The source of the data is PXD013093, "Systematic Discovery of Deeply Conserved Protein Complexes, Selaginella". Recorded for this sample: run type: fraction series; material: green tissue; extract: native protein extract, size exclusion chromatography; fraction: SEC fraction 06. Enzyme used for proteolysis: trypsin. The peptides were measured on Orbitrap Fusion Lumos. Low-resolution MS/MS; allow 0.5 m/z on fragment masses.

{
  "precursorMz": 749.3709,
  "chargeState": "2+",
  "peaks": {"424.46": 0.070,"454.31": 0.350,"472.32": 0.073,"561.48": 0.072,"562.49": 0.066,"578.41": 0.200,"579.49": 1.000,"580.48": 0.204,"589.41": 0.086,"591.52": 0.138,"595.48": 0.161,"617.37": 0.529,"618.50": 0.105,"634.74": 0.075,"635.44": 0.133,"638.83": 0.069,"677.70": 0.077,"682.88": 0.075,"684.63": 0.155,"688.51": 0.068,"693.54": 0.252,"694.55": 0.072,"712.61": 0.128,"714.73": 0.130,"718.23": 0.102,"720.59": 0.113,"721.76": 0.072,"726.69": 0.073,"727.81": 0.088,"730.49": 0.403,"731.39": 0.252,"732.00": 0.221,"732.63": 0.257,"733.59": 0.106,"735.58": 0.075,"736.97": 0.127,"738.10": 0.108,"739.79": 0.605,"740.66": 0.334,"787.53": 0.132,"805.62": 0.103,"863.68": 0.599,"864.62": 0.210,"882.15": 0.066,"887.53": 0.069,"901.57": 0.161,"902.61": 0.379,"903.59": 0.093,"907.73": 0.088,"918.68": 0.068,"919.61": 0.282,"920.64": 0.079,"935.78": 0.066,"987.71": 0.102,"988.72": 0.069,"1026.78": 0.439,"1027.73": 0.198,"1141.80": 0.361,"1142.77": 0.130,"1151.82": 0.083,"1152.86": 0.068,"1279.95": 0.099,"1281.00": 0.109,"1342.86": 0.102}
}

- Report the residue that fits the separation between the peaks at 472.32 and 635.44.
  A difference of 163.12 is observed; it matches tyrosine (Y), residue mass 163.06.

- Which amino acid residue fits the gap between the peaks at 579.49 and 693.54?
  It works out to 114.05, which fits asparagine (N) (residue mass 114.04).

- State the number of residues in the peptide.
  14 residues long.

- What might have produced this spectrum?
  EGGLDYLGNPNLVH (99%)

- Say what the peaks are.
  454.31 = b5-H2O; 472.32 = b5; 561.48 = y5-H2O; 579.49 = y5; 580.48 = y5 M+1; 617.37 = b6-H2O; 618.50 = b6-H2O M+1; 635.44 = b6; 693.54 = y6; 694.55 = y6 M+1; 730.49 = b7-H2O; 787.53 = b8-H2O; 805.62 = b8; 863.68 = y8; 864.62 = y8 M+1; 901.57 = b9-H2O; 919.61 = b9; 920.64 = b9 M+1; 1026.78 = y9; 1027.73 = y9 M+1; 1141.80 = y10; 1142.77 = y10 M+1; 1342.86 = b13

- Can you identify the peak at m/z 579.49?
  Ion y5 is the peak at m/z 579.49: the last 5 residues (PNLVH), charge 1+.

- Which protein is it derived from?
  Chlorophyll a-b binding protein, chloroplastic (Lhcb2-1, D8SUF1), residues 142 to 155.

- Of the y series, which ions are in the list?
  y5, y6, y8, y9 and y10.

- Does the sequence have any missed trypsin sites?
  None were missed.